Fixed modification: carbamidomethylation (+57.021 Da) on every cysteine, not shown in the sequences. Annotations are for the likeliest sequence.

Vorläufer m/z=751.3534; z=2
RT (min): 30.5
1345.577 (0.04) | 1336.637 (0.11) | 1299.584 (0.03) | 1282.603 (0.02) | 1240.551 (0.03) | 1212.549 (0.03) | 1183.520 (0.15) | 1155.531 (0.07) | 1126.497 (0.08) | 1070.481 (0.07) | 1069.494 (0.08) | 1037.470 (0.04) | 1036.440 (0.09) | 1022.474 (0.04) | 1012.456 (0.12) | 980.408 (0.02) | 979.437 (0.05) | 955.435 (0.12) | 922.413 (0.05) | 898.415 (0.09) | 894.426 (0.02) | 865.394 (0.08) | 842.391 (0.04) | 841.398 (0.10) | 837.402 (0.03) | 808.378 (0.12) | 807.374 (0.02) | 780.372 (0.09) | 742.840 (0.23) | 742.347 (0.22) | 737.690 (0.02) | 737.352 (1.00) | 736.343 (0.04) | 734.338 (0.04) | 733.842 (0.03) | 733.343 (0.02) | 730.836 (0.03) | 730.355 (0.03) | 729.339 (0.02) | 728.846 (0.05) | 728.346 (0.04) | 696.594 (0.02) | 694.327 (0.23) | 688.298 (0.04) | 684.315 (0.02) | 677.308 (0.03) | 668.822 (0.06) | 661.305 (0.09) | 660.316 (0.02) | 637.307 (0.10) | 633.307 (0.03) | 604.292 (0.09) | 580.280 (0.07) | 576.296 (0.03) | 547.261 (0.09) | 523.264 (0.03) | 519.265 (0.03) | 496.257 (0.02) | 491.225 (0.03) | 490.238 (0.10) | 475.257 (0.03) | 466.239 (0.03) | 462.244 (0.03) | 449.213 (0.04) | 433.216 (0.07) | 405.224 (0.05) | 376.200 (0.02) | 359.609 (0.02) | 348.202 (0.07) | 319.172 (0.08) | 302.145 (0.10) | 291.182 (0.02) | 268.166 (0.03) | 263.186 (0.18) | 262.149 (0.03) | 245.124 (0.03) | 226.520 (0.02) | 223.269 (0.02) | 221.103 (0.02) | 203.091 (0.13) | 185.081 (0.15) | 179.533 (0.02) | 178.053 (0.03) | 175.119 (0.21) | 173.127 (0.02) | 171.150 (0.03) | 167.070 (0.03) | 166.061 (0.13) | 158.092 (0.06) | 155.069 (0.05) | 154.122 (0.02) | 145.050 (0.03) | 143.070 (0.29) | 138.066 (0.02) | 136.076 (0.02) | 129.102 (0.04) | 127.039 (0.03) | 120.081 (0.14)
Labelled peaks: [(742.840, "prec-NH3²⁺"), (742.347, "prec-H2O²⁺"), (175.119, "y1"), (1183.520, "b15"), (1012.456, "b12"), (302.145, "y3-NH3"), (490.238, "y6"), (1069.494, "b13"), (1126.497, "b14"), (319.172, "y3"), (1155.531, "a15"), (433.216, "y5"), (158.092, "y1-NH3"), (245.124, "y2-NH3"), (262.149, "y2"), (1240.551, "b16"), (376.200, "y4")]
Candidates:
  SGAKEEAGPGGAGGGGSR | probable, 90%
Modified residues: none
Calculated mass: 1500.6917 Da
Intensity explained: 24%
Bond coverage: 6 of 17
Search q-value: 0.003
Precursor neutral mass: 1500.692 Da
Residues the ladder does not order: S1-A12

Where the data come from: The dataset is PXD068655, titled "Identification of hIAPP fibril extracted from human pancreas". The sample is from Homo sapiens. Sample details: material: pancreas, extracted amyloid fibrils; extract: HFIP-treated fibrils, SDS-PAGE gel band at hIAPP size, in-gel tryptic digest. The digestion used trypsin. Spectra were recorded on Q Exactive using HCD fragmentation.